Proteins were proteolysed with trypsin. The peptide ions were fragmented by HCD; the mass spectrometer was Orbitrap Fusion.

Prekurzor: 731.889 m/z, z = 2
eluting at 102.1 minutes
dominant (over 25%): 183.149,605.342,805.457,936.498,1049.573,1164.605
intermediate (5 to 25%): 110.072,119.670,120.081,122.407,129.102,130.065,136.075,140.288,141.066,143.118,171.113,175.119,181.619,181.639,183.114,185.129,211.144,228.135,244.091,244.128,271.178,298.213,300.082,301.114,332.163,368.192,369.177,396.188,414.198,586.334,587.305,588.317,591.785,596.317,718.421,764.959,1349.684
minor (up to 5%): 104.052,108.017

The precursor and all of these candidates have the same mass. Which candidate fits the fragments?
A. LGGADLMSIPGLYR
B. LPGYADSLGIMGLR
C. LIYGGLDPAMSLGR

A. Matched b and y ions by option: 11 for A, 3 for B and 2 for C.

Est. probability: 99%
What each peak is: immonium M 104.052 | immonium Y 136.075 | a2 143.118 | b2 171.113 | y1 175.119 | internal IP-28 183.149 | internal IP 211.144 | b3 228.135 | internal GAD 244.091 | internal GGAD 301.114 | internal LMS 332.163 | b5-18 396.188 | b5 414.198 | y5-17 588.317 | y5 605.342 | y6 718.421 | y7 805.457 | y8 936.498 | y9 1049.573 | y10 1164.605 | y13 1349.684